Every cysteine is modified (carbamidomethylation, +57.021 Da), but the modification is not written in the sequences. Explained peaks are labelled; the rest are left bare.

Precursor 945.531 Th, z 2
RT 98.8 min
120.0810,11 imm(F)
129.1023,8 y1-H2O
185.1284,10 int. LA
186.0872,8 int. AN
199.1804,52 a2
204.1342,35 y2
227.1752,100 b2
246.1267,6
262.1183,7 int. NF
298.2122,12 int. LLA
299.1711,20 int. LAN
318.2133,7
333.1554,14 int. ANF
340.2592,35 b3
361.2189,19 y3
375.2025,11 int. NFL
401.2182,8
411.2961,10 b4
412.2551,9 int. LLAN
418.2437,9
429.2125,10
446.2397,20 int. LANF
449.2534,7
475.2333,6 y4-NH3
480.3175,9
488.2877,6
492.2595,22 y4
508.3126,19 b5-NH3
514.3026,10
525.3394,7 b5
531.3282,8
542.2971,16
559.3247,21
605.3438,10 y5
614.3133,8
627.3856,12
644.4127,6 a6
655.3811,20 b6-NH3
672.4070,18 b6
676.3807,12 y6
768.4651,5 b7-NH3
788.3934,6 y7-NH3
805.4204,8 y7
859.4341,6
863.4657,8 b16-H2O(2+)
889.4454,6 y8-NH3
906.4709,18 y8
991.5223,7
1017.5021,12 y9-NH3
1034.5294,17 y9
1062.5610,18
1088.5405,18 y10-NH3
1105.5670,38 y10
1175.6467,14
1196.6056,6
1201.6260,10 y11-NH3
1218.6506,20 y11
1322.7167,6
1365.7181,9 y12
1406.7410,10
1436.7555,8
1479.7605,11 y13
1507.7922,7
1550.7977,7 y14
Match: ILLANFLAQTEALMR[Deamidated]GK (prob. 0.99)
Chemical formula: C85H144N22O24S | Share of listed intensity explained: 76% | Backbone bonds with an ion: 14 of 16 | Protein's organism: Homo sapiens | Order not shown by the fragments: G16-K17

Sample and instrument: Source organism: Homo sapiens. Sample conditions: material: saliva; clinical group: healthy; fraction: 5. The digest was prepared with trypsin. Acquired with HCD fragmentation.